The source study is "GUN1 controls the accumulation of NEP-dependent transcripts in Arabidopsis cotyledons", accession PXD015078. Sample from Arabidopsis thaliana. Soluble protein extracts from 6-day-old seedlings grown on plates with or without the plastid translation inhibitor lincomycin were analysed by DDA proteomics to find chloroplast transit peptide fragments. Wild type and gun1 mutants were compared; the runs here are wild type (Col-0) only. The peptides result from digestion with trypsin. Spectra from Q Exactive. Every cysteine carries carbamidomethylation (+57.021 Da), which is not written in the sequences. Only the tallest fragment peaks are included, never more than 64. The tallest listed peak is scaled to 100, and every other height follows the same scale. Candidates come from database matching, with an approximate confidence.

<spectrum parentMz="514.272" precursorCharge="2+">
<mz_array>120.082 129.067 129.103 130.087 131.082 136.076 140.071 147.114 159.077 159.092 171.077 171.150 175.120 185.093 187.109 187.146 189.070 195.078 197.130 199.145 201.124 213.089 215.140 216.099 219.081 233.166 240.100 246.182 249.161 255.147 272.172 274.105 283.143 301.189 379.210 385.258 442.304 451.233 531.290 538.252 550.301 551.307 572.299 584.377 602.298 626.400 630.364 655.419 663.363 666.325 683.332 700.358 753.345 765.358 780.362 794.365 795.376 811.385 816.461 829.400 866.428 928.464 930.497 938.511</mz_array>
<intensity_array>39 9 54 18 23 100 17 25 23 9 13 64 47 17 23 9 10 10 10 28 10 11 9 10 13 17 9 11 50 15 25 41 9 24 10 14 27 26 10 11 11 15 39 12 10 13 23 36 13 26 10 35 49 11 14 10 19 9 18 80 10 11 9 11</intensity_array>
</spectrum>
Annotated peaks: 175.120 = y1; 272.172 = y2; 572.299 = y5; 700.358 = y6; 829.400 = y7; 928.464 = y8; 199.145 = b2; 255.147 = y2-NH3; 683.332 = y6-NH3; 811.385 = y7-H2O; 171.150 = a2; 159.092 = W immonium
Possible peptides:
- VVEQGGWPR, very high, 99%
Calculated mass: 1026.5247 Da
Share of listed intensity explained: 27%
Backbone bonds with an ion: 6 of 8
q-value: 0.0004
Taxon: Arabidopsis thaliana
Precursor neutral mass: 1026.529 Da